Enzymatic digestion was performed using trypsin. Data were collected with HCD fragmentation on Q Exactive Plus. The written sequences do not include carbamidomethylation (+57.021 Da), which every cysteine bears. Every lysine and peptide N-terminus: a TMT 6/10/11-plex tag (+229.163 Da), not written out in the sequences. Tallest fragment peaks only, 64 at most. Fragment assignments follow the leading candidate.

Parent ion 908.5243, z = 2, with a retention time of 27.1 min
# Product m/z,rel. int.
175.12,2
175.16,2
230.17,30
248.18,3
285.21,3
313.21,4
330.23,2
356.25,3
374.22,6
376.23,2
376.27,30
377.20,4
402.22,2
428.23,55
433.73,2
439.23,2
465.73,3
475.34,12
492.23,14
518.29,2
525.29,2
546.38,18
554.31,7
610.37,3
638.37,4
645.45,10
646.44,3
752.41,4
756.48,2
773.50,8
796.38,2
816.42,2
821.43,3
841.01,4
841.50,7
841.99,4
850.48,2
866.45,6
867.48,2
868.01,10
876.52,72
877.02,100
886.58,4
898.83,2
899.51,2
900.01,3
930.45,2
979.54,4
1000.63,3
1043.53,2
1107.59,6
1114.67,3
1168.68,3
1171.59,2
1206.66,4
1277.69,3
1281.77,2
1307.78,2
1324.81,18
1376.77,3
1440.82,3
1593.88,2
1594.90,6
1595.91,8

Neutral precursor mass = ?
Result 1815.034 Da; calc: (m/z − 1.00728) × 2.

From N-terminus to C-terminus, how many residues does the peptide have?
Residue count: 12.

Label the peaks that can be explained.
y1+ at 376.27; y2+ at 475.34; y3+ at 546.38; y4+ at 645.45; y5+ at 773.50; y6+ at 886.58; y7+ at 1000.63; y8+ at 1114.67; y10+ at 1324.81; b1+ at 377.20; b2+ at 492.23; b5+ at 816.42; b6+ at 930.45; b7+ at 1043.53; b8+ at 1171.59; y5-NH3+ at 756.48; y10-NH3+ at 1307.78; b2-CH4SO+ at 428.23; b3-CH4SO+ at 525.29; b4-CH4SO+ at 638.37; b5-CH4SO+ at 752.41; b6-CH4SO+ at 866.45; b7-CH4SO+ at 979.54; b8-CH4SO+ at 1107.59; b9-CH4SO+ at 1206.66; b11-CH4SO+ at 1376.77; parent-CH4SO++ at 876.52; parent-H2O++ at 899.51; parent-NH3++ at 900.01; PLNN internal at 439.23; whole tag at 230.17; parent-CH4SO++ iso1 at 877.02

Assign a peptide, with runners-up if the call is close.
M[+15.9949]DPLNNLQVAVK, firm

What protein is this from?
AP complex subunit beta (AP1B1, A0A8V0X519), residues 815 to 826.

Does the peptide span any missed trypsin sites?
No.

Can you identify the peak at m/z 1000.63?
Peak m/z 1000.63 -> y7+: the last 7 residues (NLQVAVK), charge 1+.

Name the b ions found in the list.
b1, b2, b5, b6, b7 and b8.